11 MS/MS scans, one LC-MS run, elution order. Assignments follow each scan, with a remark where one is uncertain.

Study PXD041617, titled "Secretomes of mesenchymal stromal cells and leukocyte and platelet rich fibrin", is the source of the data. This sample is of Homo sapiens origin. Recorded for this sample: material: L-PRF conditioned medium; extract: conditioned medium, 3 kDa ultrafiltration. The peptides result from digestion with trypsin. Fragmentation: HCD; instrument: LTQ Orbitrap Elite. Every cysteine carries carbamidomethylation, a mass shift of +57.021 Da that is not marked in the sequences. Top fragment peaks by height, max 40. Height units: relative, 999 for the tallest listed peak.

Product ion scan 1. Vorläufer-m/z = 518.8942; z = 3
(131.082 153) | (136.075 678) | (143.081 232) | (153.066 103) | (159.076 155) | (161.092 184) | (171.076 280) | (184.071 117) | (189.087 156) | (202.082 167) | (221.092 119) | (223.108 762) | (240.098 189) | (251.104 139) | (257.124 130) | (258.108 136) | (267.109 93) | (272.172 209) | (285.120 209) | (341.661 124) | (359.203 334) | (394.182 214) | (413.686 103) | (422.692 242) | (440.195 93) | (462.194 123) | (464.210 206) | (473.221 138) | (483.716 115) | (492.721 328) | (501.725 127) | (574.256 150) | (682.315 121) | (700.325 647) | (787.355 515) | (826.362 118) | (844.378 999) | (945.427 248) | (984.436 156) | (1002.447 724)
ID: GGSTSYGTGSET(-h2o)ESPR (uncertain); or GGSTSYGTGSETE(-h2o)SPR (outside chance); or GGSTSYGTGSE(-h2o)TESPR (outside chance)
Ion assignments, taking the likeliest candidate:
844.378	y8
223.108	SY-CO internal
1002.447	y10
136.075	Y immonium
700.325	y6
787.355	y7
359.203	y3
492.721	y10-H2O²⁺
171.076	ST-H2O internal
945.427	y9
422.692	y8²⁺
394.182	y7²⁺
272.172	y2
285.120	b4-H2O
464.210	y9-H2O²⁺
161.092	ST-CO internal
202.082	b3
189.087	ST internal
984.436	y10-H2O
159.076	GT internal
131.082	GT-CO internal
574.256	y11-H2O²⁺
251.104	SY internal
473.221	y9²⁺
501.725	y10²⁺
341.661	y6-H2O²⁺
682.315	y6-H2O
221.092	YG internal
826.362	y8-H2O
184.071	b3-H2O
413.686	y8-H2O²⁺

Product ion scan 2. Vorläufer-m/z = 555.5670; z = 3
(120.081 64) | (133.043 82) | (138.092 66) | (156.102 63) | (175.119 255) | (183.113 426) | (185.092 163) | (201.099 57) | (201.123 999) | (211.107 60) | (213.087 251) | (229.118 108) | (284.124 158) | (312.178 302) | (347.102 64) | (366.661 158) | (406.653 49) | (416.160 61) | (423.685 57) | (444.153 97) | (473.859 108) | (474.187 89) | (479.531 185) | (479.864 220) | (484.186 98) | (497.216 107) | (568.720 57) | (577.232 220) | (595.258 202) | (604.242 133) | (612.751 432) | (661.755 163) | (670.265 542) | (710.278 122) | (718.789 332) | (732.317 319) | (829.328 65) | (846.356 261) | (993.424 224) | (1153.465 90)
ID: EVPDACFNHN(-nh3)GEHR (favoured)
Ion assignments:
201.123	a2
670.265	y11²⁺
718.789	y12²⁺
732.317	y6
312.178	y2
846.356	y7
175.119	y1
213.087	PD internal
993.424	y8
479.864	y12³⁺+i
577.232	y9²⁺
595.258	y5
479.531	y12³⁺
185.092	PD-CO internal
661.755	y11-NH3²⁺
366.661	y6²⁺
284.124	PDA internal
604.242	y10-NH3²⁺
710.278	y12-NH3²⁺
229.118	b2
497.216	y8²⁺
444.153	PDAC internal
1153.465	y9
133.043	C(cam) immonium
829.328	y7-NH3
347.102	DAC internal
120.081	F immonium
211.107	b2-H2O
423.685	y7²⁺
568.720	y9-NH3²⁺

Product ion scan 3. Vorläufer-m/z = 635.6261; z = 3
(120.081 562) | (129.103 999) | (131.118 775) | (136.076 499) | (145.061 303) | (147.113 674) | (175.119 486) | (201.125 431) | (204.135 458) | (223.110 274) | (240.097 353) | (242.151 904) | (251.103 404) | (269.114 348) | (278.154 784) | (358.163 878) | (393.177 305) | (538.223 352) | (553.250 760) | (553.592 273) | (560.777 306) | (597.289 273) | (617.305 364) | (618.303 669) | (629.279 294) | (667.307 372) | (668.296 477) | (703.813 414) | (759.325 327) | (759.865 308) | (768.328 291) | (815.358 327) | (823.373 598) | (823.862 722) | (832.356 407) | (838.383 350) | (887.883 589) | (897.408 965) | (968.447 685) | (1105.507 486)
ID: LQQEATEHATESEERF (secure)
Residues whose order the peaks leave open: L1-Q2, T6-E7, T10-E11, S12-F16
Ion assignments:
897.408	y7
242.151	b2
553.250	y9²⁺
823.862	y14-NH3²⁺
968.447	y8
823.373	y14-H2O²⁺
887.883	y15-NH3²⁺
120.081	F immonium
1105.507	y9
668.296	y11²⁺
703.813	y12²⁺
832.356	y14²⁺
667.307	y5
759.325	y13-H2O²⁺
768.328	y13²⁺

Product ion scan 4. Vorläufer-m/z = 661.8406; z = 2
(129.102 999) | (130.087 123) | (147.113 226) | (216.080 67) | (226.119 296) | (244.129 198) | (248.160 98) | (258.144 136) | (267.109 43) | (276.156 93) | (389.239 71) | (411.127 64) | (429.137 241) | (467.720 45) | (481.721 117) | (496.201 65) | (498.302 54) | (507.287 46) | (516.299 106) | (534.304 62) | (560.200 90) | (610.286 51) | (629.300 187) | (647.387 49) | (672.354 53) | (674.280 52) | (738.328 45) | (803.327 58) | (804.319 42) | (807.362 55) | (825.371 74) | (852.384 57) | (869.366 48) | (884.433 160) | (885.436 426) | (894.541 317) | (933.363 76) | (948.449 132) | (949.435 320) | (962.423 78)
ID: CMHPLSVHLTK (secure)
Residues whose order the peaks leave open: C1-M2, P4-V7
Ion assignments:
129.102	y1-H2O
894.541	y8
429.137	b3
147.113	y1
130.087	y1-NH3
481.721	b8²⁺
516.299	y9²⁺
248.160	y2
962.423	b8
825.371	b7
411.127	b3-H2O
534.304	PLSVH internal
807.362	b7-H2O
498.302	y4
647.387	PLSVHL internal

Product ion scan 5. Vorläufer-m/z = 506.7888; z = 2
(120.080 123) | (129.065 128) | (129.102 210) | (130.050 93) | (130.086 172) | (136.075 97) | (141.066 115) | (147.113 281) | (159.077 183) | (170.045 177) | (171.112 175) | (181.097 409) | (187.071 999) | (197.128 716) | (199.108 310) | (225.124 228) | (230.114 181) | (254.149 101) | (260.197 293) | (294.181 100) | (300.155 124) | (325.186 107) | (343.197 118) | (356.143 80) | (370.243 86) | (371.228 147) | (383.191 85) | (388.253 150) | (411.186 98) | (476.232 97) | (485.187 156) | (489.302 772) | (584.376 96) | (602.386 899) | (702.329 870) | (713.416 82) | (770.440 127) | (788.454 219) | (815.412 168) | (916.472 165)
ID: (pyro)-EIGELTQLK (favoured)
Ion assignments:
187.071	GE internal
602.386	y5
489.302	y4
197.128	a2
260.197	y2
147.113	y1
225.124	b2
788.454	y7
129.102	y1-H2O
159.077	GE-CO internal
230.114	TQ internal
171.112	IG internal
130.086	y1-NH3
388.253	y3
371.228	y3-NH3
770.440	y7-H2O
300.155	IGE internal
343.197	LTQ internal
325.186	LTQ-H2O internal
254.149	a3
411.186	b4
584.376	y5-H2O
370.243	y3-H2O
383.191	a4
713.416	y6-H2O

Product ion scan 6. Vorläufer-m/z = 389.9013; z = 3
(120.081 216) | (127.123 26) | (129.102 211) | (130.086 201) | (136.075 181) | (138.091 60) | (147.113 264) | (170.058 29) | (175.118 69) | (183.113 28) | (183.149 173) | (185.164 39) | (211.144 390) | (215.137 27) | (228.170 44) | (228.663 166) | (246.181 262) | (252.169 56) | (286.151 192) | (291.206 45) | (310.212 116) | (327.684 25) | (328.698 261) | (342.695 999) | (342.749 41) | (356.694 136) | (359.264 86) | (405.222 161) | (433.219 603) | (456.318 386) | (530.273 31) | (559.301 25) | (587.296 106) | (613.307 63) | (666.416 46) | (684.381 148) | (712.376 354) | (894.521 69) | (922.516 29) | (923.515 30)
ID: REFPT(-h2o)VPLVK (probable)
Residues whose order the peaks leave open: R1-E2
Ion assignments:
433.219	b3
211.144	PL internal
456.318	y4
712.376	b6
147.113	y1
246.181	y2
120.081	F immonium
129.102	y1-H2O
130.086	y1-NH3
286.151	b2
183.149	PL-CO internal
228.663	y4²⁺
405.222	b7²⁺
684.381	a6
356.694	b6²⁺
310.212	VPL internal
359.264	y3
894.521	a8
613.307	b5
228.170	y2-H2O
530.273	b4
923.515	b8+i
922.516	b8
183.113	T(-h2o)V internal

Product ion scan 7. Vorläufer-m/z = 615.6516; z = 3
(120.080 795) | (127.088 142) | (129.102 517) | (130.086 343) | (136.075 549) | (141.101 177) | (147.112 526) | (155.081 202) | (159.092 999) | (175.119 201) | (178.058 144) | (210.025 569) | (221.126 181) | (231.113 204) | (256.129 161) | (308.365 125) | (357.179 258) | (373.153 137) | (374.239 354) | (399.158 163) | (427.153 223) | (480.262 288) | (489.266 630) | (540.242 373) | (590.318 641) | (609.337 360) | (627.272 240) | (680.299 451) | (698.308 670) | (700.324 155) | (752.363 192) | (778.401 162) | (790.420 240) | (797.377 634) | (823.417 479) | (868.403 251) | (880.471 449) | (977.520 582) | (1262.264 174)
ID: SDSHISAVAPGTFSDLIK (probable)
Residues whose order the peaks leave open: S1-H4, G11-I17
Ion assignments:
120.080	F immonium
698.308	b7
797.377	b8
489.266	y9²⁺
977.520	y9
147.112	y1
129.102	y1-H2O
680.299	b7-H2O
880.471	y8
540.242	b5
130.086	y1-NH3
480.262	y9-H2O²⁺
868.403	b9
627.272	b6
427.153	b4
155.081	PG internal
399.158	a4
256.129	PGT internal

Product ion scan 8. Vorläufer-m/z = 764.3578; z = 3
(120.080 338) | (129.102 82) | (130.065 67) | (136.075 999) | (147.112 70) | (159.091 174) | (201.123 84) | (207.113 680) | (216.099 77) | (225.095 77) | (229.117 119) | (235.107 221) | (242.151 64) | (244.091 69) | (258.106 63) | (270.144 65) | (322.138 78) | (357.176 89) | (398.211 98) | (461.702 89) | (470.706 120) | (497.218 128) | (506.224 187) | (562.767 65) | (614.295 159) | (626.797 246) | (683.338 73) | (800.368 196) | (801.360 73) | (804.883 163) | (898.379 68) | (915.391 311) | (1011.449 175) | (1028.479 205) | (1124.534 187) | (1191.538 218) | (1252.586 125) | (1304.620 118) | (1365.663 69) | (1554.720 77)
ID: AYSSLSQSYLYIDWTDNHK (secure)
Residues whose order the peaks leave open: A1-Y2, S4-Q7, S8-Y9, T15-D16, N17-H18
Ion assignments:
136.075	Y immonium
207.113	a2
915.391	y7
235.107	b2
1191.538	y9
1028.479	y8
800.368	y6
506.224	y8-NH3²⁺
1011.449	y8-NH3
159.091	W immonium
614.295	y5
229.117	ID internal
1304.620	y10
398.211	y3
201.123	SL internal
129.102	y1-H2O
322.138	b3
216.099	SQ internal
1554.720	y12
147.112	y1
898.379	y7-NH3

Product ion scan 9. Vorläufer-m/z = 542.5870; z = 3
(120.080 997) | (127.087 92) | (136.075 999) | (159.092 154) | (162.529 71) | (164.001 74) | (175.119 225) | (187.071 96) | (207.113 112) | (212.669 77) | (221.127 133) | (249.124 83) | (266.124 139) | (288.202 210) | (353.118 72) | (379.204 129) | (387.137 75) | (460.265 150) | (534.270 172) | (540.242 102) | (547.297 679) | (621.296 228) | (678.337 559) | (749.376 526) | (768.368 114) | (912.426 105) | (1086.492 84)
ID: SGFTFSSYAMSWVR (secure)
Residues whose order the peaks leave open: S1-F5, W12-V13
Ion assignments:
136.075	Y immonium
120.080	F immonium
547.297	y4
678.337	y5
749.376	y6
175.119	y1
159.092	W immonium
460.265	y3
221.127	FT-CO internal
912.426	y7
540.242	b5
1086.492	y9
249.124	FT internal

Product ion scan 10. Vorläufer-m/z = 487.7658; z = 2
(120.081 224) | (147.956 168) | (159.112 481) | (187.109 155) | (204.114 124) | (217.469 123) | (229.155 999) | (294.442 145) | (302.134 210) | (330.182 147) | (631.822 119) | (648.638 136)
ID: SVDVTLMPI (favoured)
Ion assignments:
229.155	y2
159.112	a2
302.134	b3
187.109	b2

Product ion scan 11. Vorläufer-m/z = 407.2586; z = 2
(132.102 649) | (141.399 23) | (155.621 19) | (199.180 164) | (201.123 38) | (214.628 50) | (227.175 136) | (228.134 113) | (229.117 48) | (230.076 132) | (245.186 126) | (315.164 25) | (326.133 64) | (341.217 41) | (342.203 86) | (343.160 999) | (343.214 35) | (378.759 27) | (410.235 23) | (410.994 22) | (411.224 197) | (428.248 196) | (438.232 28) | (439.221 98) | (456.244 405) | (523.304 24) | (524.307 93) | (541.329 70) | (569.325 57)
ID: VQDLLLL (secure)
Residues whose order the peaks leave open: V1-Q2
Ion assignments:
343.160	b3
132.102	y1
456.244	b4
428.248	a4
227.175	y2-H2O
245.186	y2
228.134	b2
439.221	b4-NH3
342.203	DLL internal
326.133	b3-NH3
569.325	b5
229.117	DL internal
201.123	DL-CO internal
438.232	b4-H2O
315.164	a3